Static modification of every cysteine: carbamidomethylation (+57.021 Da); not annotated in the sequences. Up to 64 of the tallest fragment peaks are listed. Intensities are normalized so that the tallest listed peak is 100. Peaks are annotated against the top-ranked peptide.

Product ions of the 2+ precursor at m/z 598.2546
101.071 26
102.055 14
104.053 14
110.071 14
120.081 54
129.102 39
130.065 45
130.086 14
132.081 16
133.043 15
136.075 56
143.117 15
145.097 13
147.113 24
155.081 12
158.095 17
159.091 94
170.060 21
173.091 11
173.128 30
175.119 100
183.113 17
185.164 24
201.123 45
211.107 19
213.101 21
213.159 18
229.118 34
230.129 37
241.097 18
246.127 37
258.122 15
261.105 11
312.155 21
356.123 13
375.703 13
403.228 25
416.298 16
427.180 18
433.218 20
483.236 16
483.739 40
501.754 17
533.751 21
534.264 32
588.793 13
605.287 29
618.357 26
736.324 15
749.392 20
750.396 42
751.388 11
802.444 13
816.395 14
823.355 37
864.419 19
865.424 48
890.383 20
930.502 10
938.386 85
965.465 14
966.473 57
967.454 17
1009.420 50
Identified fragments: 175.119 = y1 +R, 403.228 = y3 +ID, 605.287 = y5 +SD, 736.324 = y6 +M, 823.355 = y7 +S, 938.386 = y8 +D, 1009.420 = y9 +A, 258.122 = b2 +WA, 230.129 = a2, 104.053 = imm(M), 159.091 = imm(W)
Proposed peptides:
1. WADSMSDIDR | 0.99
Modifications: none; Molecular formula: C49H74N14O19S; Calculated mass: 1194.4975 Da; Intensity explained: 29%; Backbone bonds with an ion: 7 of 9; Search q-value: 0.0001; Precursor neutral mass: 1194.495 Da; Order taken from the database: S6-D7, I8-D9

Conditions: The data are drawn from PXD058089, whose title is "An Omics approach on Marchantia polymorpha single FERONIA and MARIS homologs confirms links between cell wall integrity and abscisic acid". Species sampled: Marchantia polymorpha. Conditions of this sample: run type: fraction series; material: thallus with rhizoids; pooled conditions: Tak-1, Tak-2, Mpfer-1, Mpmri-1; extract: strong cation exchange fractionation; fraction: SCX fraction 7. The enzyme used for digestion was trypsin. Data were collected with HCD fragmentation on Q Exactive Plus.